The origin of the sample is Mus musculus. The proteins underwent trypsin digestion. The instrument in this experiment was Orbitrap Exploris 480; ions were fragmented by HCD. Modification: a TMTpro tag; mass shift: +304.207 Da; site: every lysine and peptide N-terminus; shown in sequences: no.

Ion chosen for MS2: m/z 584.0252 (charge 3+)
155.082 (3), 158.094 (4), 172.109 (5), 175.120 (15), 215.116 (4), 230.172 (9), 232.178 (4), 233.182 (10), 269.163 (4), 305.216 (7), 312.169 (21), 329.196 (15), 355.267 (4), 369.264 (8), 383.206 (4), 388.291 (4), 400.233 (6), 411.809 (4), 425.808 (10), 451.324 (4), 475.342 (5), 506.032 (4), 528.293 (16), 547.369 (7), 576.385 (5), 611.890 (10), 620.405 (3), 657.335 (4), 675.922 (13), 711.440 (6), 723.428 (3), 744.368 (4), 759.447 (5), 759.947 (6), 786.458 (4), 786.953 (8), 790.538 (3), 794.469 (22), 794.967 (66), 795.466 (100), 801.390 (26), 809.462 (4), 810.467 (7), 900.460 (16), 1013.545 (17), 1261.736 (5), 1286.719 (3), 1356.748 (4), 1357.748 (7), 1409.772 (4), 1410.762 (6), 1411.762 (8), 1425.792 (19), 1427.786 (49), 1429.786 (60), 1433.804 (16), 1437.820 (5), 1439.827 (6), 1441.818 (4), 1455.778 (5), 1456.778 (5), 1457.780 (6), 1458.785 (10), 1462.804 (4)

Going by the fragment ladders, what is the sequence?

Precursor neutral mass is 1749.054 Da (m/z 584.0252, charge state 3+).

The y ions, taken from the C-terminus, build up from water plus a proton (19.018):
y1 175.120: +156.102 = R
y3 329.196: +154.076 = a mass that would fit G + P
y4 400.233: +71.037 = A
y5 528.293: +128.060 = Q
y6 657.335: +129.042 = E
y7 744.368: +87.033 = S
y8 801.390: +57.022 = G
y9 900.460: +99.070 = V
y10 1013.545: +113.085 = L/I
Difference between MH+ and the last y ion: 736.52 = K(+304.21) with the terminal +304.21

Result: KLVGSEQA[gap 154.076]R, incomplete where a mass is shown. L stands for leucine or isoleucine, which have the same mass.

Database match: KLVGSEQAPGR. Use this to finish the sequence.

154.076: PG, 154.074 by calculation
Total: 1749.039 Da calculated, 1749.054 Da from the precursor.

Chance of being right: 99%
Annotation:
y1-NH3: 158.094
y1: 175.120
y2-NH3: 215.116
tag ion: 305.216
y3-NH3: 312.169
y3: 329.196
b1++: 369.264
y4-NH3: 383.206
y4: 400.233
b2++: 425.808
b3++: 475.342
y5: 528.293
b5++: 547.369
b6++: 611.890
y6: 657.335
b7++: 675.922
b8++: 711.440
y7: 744.368
y8: 801.390
y9: 900.460
y10: 1013.545